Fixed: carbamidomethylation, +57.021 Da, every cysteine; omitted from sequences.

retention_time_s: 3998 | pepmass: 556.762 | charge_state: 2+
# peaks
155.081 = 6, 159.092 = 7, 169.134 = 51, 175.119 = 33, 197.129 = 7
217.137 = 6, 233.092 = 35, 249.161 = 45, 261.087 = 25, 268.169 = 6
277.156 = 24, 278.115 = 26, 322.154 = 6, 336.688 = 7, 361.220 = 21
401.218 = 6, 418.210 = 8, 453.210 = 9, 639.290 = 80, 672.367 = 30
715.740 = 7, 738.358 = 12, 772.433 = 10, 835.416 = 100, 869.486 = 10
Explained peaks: 175.119 [y1 +R] | 453.210 [y3 +YD] | 639.290 [y4 +W] | 738.358 [y5 +V] | 835.416 [y6 +P] | 418.210 [y6²⁺] | 278.115 [b2 +YN] | 261.087 [b2-NH3] | 169.134 [PV-CO internal] | 197.129 [PV internal] | 159.092 [imm(W)]
Rank 1: YNPVWYDR
Estimated probability: 99%
Elemental formula: C53H69N13O14; Theoretical neutral mass: 1111.5087 Da; Intensity explained: 62%; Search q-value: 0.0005; Protein: DUF7495 domain-containing protein (THAPS_7256, B5YNS5); Position in protein: 304-311; Order not shown by the fragments: Y1-N2, Y6-D7

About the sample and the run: Experimental condition: organism: Thalassiosira pseudonana; strain: CCMP1335; material: whole cells; treatment: cobalt added (no zinc); time: log phase; medium: EDTA-buffered trace metal seawater medium. Digestion of the proteins employed trypsin. The mass spectrometer was Q Exactive.